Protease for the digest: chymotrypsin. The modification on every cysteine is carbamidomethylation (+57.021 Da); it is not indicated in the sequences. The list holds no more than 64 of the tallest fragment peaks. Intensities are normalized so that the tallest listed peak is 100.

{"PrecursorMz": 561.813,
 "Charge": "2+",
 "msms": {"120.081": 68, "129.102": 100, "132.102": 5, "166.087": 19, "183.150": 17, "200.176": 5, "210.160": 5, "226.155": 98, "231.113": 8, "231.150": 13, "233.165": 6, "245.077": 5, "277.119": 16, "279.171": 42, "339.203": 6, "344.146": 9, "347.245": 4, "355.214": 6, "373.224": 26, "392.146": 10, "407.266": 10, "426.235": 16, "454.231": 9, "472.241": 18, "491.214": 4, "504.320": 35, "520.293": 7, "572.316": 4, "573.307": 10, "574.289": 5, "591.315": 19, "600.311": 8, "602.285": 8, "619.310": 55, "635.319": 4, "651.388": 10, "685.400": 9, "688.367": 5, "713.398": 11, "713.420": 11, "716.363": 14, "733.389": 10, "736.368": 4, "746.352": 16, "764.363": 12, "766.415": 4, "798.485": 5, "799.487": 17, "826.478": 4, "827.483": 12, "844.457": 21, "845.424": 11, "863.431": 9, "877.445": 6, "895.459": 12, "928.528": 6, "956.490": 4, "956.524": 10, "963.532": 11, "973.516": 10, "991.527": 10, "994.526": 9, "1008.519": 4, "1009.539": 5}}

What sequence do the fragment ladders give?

The precursor ion (m/z 561.813, charge 2+) has a neutral mass of 1121.611 Da.

y ladder (C-terminus first), start = water + proton (19.018):
y1 132.102: +113.084 = L/I
y2 279.171: +147.069 = F
y3 407.266: +128.095 = K
y4 504.320: +97.054 = P
y5 651.388: +147.068 = F
y6 766.415: +115.027 = D
y7 895.459: +129.044 = E
y8 994.526: +99.067 = V
From the final y ion to the whole peptide (MH+): 128.09 = K

Series: b; read from: N-terminus; start: a proton (1.007):
b ion 472.241: +471.234 = a gap that this step does not resolve
b ion 619.310: +147.069 = F
b ion 716.363: +97.053 = P
b ion 844.457: +128.094 = K
b ion 991.527: +147.070 = F
What is left from the last b ion to MH+ less water: 113.08 = L/I

Answer: the peptide is KVEDFPKFL, with calculated mass 1121.612 Da. Note that the steps do not separate L from I.

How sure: high
Ion assignments: F immonium 120.081, y1 132.102, a2 200.176, b2-H2O 210.160, y2 279.171, b3-H2O 339.203, internal-VED 344.146, internal-FPK 373.224, internal-EDF 392.146, y3 407.266, b4-H2O 454.231, b4 472.241, internal-VEDF 491.214, y4 504.320, internal-FPKF 520.293, a5 591.315, b5-NH3 602.285, b5 619.310, y5 651.388, a6 688.367, b6 716.363, y6 766.415, b7 844.457, y7-H2O 877.445, y7 895.459, a8 963.532, b8-H2O 973.516, b8 991.527, y8 994.526